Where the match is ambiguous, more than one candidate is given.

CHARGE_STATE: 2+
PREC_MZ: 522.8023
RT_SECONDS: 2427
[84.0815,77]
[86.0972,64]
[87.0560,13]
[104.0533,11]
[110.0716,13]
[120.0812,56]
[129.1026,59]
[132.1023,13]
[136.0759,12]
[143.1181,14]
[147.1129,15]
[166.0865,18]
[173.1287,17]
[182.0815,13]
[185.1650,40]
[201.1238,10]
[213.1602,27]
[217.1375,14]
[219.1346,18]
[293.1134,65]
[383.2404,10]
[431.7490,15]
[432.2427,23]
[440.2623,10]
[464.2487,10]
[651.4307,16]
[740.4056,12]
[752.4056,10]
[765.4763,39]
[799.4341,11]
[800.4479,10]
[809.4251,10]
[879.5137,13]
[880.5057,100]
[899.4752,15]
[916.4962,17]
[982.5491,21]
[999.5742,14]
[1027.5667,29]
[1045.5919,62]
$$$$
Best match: KPRVAVNNF, very high, 99%
PTMs: none
Chemical formula: C47H77N15O12
Monoisotopic mass: 1043.5876 Da
Mass error: +2.3 ppm
Matched intensity: 29%
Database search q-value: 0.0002
Observed mass: 1043.590 Da
Residues whose order the peaks leave open: P2-V6
Fragment matches: Imm-K-NH3 = 84.0815, Imm-N = 87.0560, Imm-F = 120.0812, y1 = 166.0865, b7++ = 383.2404, b8-NH3++ = 431.7490, b8++ = 440.2623, b6 = 651.4307, b7 = 765.4763, b8 = 879.5137, y8-NH3 = 899.4752, y8 = 916.4962

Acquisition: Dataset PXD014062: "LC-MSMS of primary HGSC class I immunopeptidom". This one is from Homo sapiens. Sample details: material: ovarian tumor tissue; clinical group: high-grade serous ovarian carcinoma; extract: MHC class I immunoprecipitated peptides (W6/32). Sample preparation did not include digestion with a protease. Acquired on Q Exactive HF.